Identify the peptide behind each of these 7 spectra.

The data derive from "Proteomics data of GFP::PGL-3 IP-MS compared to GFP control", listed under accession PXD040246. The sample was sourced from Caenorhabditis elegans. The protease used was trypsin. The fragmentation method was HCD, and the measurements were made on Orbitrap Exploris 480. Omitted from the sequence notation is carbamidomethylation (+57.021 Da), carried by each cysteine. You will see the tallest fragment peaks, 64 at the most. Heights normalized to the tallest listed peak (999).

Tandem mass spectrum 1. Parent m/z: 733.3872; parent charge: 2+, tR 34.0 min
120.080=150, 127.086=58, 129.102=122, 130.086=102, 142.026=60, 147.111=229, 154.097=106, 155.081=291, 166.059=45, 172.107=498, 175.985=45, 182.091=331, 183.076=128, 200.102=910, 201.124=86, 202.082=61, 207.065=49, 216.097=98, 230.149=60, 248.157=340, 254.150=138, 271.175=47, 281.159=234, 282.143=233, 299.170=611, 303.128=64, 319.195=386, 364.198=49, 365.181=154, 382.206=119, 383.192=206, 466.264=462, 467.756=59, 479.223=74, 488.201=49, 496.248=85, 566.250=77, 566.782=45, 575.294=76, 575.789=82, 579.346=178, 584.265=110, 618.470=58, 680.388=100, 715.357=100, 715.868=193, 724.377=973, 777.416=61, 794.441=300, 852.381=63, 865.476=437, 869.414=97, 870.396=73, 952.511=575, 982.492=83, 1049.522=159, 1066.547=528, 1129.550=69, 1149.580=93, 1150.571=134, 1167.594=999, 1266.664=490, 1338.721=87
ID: QAVTNSANTLFATK - 99%
Mods: none
Molecular formula: C63H104N18O22
Share of listed intensity explained: 87%
Bond coverage: 12 of 13
Neutral mass: 1464.760 Da
Annotation:
120.080=150 [Imm-F], 127.086=58 [unknown], 129.102=122 [y1-18], 130.086=102 [y1-17], 142.026=60 [unknown], 147.111=229 [y1], 154.097=106 [unknown], 155.081=291 [unknown], 166.059=45 [unknown], 172.107=498 [a2], 175.985=45 [unknown], 182.091=331 [b2-18], 183.076=128 [b2-17], 200.102=910 [b2], 201.124=86 [int. VT], 202.082=61 [int. NS], 207.065=49 [unknown], 216.097=98 [int. TN], 230.149=60 [y2-18], 248.157=340 [y2], 254.150=138 [unknown], 271.175=47 [a3], 281.159=234 [b3-18], 282.143=233 [b3-17], 299.170=611 [b3], 303.128=64 [int. TNS], 319.195=386 [y3], 364.198=49 [unknown], 365.181=154 [unknown], 382.206=119 [b4-18], 383.192=206 [b4-17], 466.264=462 [y4], 467.756=59 [y9-18^2+], 479.223=74 [unknown], 488.201=49 [unknown], 496.248=85 [b5-18], 566.250=77 [unknown], 566.782=45 [unknown], 575.294=76 [y11-18^2+], 575.789=82 [y11-17^2+], 579.346=178 [y5], 584.265=110 [b6-17], 618.470=58 [unknown], 680.388=100 [y6], 715.357=100 [unknown], 715.868=193 [unknown], 724.377=973 [precursor-18^2+], 777.416=61 [y7-17], 794.441=300 [y7], 852.381=63 [unknown], 865.476=437 [y8], 869.414=97 [b9-18], 870.396=73 [b9-17], 952.511=575 [y9], 982.492=83 [b10-18], 1049.522=159 [y10-17], 1066.547=528 [y10], 1129.550=69 [b11-18], 1149.580=93 [y11-18], 1150.571=134 [y11-17], 1167.594=999 [y11], 1266.664=490 [y12], 1338.721=87 [unknown]

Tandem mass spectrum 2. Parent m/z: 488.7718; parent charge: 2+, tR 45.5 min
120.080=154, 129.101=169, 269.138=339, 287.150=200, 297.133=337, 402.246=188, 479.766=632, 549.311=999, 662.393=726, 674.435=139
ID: QWIFINR - 98%
Mods: none
Molecular formula: C47H69N13O10
Share of listed intensity explained: 83%
Bond coverage: 3 of 6
Neutral mass: 975.529 Da
Annotation:
120.080=154 [Imm-F], 129.101=169 [unknown], 269.138=339 [unknown], 287.150=200 [a2], 297.133=337 [b2-18], 402.246=188 [y3], 479.766=632 [precursor-18^2+], 549.311=999 [y4], 662.393=726 [y5], 674.435=139 [unknown]

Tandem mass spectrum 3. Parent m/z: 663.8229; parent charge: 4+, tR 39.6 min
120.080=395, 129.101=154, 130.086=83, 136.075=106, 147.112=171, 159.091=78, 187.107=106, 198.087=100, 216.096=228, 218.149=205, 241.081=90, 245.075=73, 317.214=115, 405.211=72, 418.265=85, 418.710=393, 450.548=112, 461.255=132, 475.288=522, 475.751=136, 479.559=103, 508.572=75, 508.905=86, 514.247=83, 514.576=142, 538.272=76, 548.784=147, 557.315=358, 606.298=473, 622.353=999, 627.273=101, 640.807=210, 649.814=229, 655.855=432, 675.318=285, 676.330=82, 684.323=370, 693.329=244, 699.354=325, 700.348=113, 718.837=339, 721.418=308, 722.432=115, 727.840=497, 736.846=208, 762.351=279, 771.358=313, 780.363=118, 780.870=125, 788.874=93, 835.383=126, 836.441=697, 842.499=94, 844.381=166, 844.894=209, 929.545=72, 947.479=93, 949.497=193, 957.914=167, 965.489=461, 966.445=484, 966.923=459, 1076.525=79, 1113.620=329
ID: RYELHHIFDSSSSQEDVFGTVAK - 99%
Mods: none
Molecular formula: C117H174N32O39
Share of listed intensity explained: 65%
Bond coverage: 18 of 22
Neutral mass: 2651.262 Da
Annotation:
120.080=395 [Imm-F], 129.101=154 [y1-18], 130.086=83 [y1-17], 136.075=106 [Imm-Y], 147.112=171 [y1], 159.091=78 [unknown], 187.107=106 [unknown], 198.087=100 [int. SQ-18], 216.096=228 [int. SQ], 218.149=205 [y2], 241.081=90 [unknown], 245.075=73 [int. ED], 317.214=115 [y3], 405.211=72 [int. VFGT], 418.265=85 [y4], 418.710=393 [b6^2+], 450.548=112 [unknown], 461.255=132 [unknown], 475.288=522 [y5], 475.751=136 [unknown], 479.559=103 [unknown], 508.572=75 [unknown], 508.905=86 [unknown], 514.247=83 [unknown], 514.576=142 [unknown], 538.272=76 [y10-18^2+], 548.784=147 [b8^2+], 557.315=358 [unknown], 606.298=473 [b9^2+], 622.353=999 [y6], 627.273=101 [unknown], 640.807=210 [b10-18^2+], 649.814=229 [b10^2+], 655.855=432 [unknown], 675.318=285 [unknown], 676.330=82 [unknown], 684.323=370 [b11-18^2+], 693.329=244 [b11^2+], 699.354=325 [b5], 700.348=113 [unknown], 718.837=339 [unknown], 721.418=308 [y7], 722.432=115 [unknown], 727.840=497 [b12-18^2+], 736.846=208 [b12^2+], 762.351=279 [unknown], 771.358=313 [b13-18^2+], 780.363=118 [b13^2+], 780.870=125 [b13^2+ iso1], 788.874=93 [unknown], 835.383=126 [b14-18^2+], 836.441=697 [y8], 842.499=94 [unknown], 844.381=166 [b14^2+], 844.894=209 [unknown], 929.545=72 [unknown], 947.479=93 [y9-18], 949.497=193 [b7], 957.914=167 [b16-17^2+], 965.489=461 [y9], 966.445=484 [unknown], 966.923=459 [unknown], 1076.525=79 [y10-17], 1113.620=329 [unknown]

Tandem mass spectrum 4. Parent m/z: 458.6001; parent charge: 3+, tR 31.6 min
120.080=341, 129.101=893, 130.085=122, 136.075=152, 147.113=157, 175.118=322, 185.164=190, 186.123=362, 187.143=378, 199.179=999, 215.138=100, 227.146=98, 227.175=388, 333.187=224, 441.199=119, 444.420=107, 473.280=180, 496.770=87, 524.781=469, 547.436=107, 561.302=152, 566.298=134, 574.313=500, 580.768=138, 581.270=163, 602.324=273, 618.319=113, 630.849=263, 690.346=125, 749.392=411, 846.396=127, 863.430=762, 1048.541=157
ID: ILVGKNFEQVAR - 99%
Mods: none
Molecular formula: C62H104N18O17
Share of listed intensity explained: 61%
Bond coverage: 8 of 11
Neutral mass: 1372.778 Da
Annotation:
120.080=341 [Imm-F], 129.101=893 [unknown], 130.085=122 [unknown], 136.075=152 [unknown], 147.113=157 [unknown], 175.118=322 [y1], 185.164=190 [unknown], 186.123=362 [int. GK], 187.143=378 [unknown], 199.179=999 [a2], 215.138=100 [unknown], 227.146=98 [unknown], 227.175=388 [b2], 333.187=224 [unknown], 441.199=119 [unknown], 444.420=107 [unknown], 473.280=180 [y4], 496.770=87 [unknown], 524.781=469 [y9^2+], 547.436=107 [unknown], 561.302=152 [unknown], 566.298=134 [unknown], 574.313=500 [y10^2+], 580.768=138 [unknown], 581.270=163 [unknown], 602.324=273 [y5], 618.319=113 [unknown], 630.849=263 [y11^2+], 690.346=125 [unknown], 749.392=411 [y6], 846.396=127 [y7-17], 863.430=762 [y7], 1048.541=157 [y9]

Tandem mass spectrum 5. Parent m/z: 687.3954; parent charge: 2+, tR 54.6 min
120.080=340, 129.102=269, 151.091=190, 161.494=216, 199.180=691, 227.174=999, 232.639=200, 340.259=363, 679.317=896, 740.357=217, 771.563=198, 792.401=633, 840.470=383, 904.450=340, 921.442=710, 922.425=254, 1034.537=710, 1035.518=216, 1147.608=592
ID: ILILELGSCSIR - 90%
Mods: only the fixed ones
Molecular formula: C60H108N16O18S
Share of listed intensity explained: 58%
Bond coverage: 5 of 11
Neutral mass: 1372.776 Da
Annotation:
120.080=340 [unknown], 129.102=269 [unknown], 151.091=190 [unknown], 161.494=216 [unknown], 199.180=691 [a2], 227.174=999 [b2], 232.639=200 [unknown], 340.259=363 [b3], 679.317=896 [y6], 740.357=217 [unknown], 771.563=198 [unknown], 792.401=633 [y7], 840.470=383 [unknown], 904.450=340 [unknown], 921.442=710 [y8], 922.425=254 [unknown], 1034.537=710 [unknown], 1035.518=216 [unknown], 1147.608=592 [y10]

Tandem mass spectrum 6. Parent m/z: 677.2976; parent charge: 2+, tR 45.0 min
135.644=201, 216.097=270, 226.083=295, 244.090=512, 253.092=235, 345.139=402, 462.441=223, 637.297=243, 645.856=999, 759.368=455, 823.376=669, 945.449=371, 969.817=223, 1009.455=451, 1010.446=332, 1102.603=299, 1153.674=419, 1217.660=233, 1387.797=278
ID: NETWWM[Oxidation]DVTR - 90%
Mods: oxidation on M6
Molecular formula: C59H84N16O19S
Share of listed intensity explained: 40%
Bond coverage: 4 of 9
Neutral mass: 1352.581 Da
Annotation:
135.644=201 [unknown], 216.097=270 [a2], 226.083=295 [b2-18], 244.090=512 [b2], 253.092=235 [unknown], 345.139=402 [b3], 462.441=223 [unknown], 637.297=243 [y5], 645.856=999 [unknown], 759.368=455 [unknown], 823.376=669 [y6], 945.449=371 [unknown], 969.817=223 [unknown], 1009.455=451 [y7], 1010.446=332 [unknown], 1102.603=299 [unknown], 1153.674=419 [unknown], 1217.660=233 [unknown], 1387.797=278 [unknown]

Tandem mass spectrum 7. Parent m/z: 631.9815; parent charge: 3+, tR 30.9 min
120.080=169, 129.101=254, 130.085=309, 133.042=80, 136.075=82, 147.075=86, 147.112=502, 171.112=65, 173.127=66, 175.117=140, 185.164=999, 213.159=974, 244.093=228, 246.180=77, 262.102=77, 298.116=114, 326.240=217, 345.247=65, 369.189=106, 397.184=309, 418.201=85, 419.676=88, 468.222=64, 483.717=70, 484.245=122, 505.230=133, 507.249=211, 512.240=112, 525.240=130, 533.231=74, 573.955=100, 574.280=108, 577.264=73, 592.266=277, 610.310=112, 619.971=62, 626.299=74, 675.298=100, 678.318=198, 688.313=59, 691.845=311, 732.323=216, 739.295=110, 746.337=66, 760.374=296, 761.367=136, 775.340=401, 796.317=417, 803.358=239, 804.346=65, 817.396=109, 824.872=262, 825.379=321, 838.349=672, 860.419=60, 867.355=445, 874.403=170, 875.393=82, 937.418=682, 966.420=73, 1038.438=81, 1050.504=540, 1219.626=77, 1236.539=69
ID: SSSLHYAACFGRPDVVK - 99%
Mods: only the fixed ones
Molecular formula: C83H128N24O25S
Share of listed intensity explained: 36%
Bond coverage: 10 of 16
Neutral mass: 1892.923 Da
Annotation:
120.080=169 [Imm-F], 129.101=254 [y1-18], 130.085=309 [y1-17], 133.042=80 [Imm-C(cam)], 136.075=82 [Imm-Y], 147.075=86 [a2], 147.112=502 [y1], 171.112=65 [unknown], 173.127=66 [y3^2+], 175.117=140 [unknown], 185.164=999 [unknown], 213.159=974 [unknown], 244.093=228 [b3-18], 246.180=77 [y2], 262.102=77 [b3], 298.116=114 [unknown], 326.240=217 [unknown], 345.247=65 [y3], 369.189=106 [unknown], 397.184=309 [unknown], 418.201=85 [unknown], 419.676=88 [unknown], 468.222=64 [unknown], 483.717=70 [unknown], 484.245=122 [a5], 505.230=133 [unknown], 507.249=211 [unknown], 512.240=112 [b5], 525.240=130 [unknown], 533.231=74 [unknown], 573.955=100 [y15^3+], 574.280=108 [unknown], 577.264=73 [unknown], 592.266=277 [unknown], 610.310=112 [y11^2+], 619.971=62 [unknown], 626.299=74 [precursor-17^3+], 675.298=100 [b6], 678.318=198 [unknown], 688.313=59 [unknown], 691.845=311 [y12^2+], 732.323=216 [unknown], 739.295=110 [unknown], 746.337=66 [b7], 760.374=296 [y13^2+], 761.367=136 [unknown], 775.340=401 [b14^2+], 796.317=417 [unknown], 803.358=239 [unknown], 804.346=65 [unknown], 817.396=109 [b8], 824.872=262 [b15^2+], 825.379=321 [b15^2+ iso1], 838.349=672 [unknown], 860.419=60 [y15^2+], 867.355=445 [unknown], 874.403=170 [b16^2+], 875.393=82 [unknown], 937.418=682 [unknown], 966.420=73 [unknown], 1038.438=81 [unknown], 1050.504=540 [unknown], 1219.626=77 [y11], 1236.539=69 [unknown]